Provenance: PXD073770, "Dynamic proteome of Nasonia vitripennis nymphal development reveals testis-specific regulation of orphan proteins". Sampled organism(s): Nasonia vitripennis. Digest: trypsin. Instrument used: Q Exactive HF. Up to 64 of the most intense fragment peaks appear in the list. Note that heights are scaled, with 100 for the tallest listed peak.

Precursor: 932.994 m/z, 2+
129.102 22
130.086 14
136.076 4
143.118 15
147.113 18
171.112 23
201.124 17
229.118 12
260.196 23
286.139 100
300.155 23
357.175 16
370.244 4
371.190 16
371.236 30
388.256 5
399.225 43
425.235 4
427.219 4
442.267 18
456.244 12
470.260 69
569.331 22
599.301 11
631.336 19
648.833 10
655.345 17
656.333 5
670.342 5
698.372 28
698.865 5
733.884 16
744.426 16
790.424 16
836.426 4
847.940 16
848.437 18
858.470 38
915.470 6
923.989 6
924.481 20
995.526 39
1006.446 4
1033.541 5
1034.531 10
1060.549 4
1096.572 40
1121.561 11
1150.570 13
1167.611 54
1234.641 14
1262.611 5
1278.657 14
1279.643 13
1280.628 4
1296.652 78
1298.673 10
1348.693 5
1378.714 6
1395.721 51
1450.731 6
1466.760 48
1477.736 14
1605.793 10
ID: AVDIAVEATHNLNEQLK (firm, 99%)
Modifications: none
Calculated monoisotopic mass: 1863.9690 Da
Explained intensity: 87%
Cleavages seen: 15 of 16
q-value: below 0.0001
Protein match: Apolipophorin-III (A0A7M7G3C1)
Location: 165-181
Fragment matches:
ion	m/z
b3	286.139
y11	1296.652
b5	470.260
y10	1167.611
y12	1395.721
y13	1466.760
b4	399.225
y9	1096.572
y8	995.526
y7	858.470
b7	698.372
b2	171.112
internal-DIA	300.155
y2	260.196
y1-H2O	129.102
b6	569.331
precursor-NH3++	924.481
y5	631.336
a5	442.267
y15++ M+1	848.437
y1	147.113
internal-DI-CO	201.124
y14++	790.424
y13++	733.884
internal-EQL	371.190
internal-LNE	357.175
y15++	847.940
y6	744.426
a2	143.118
b14	1477.736
y11-H2O	1278.657
y1-NH3	130.086
b12	1234.641
y11-NH3	1279.643
y10-NH3	1150.570
internal-DI	229.118
b11	1121.561
b15	1605.793
y11++	648.833
y12-NH3	1378.714
precursor-H2O++	923.989
y3	388.256
b13	1348.693
y3-H2O	370.244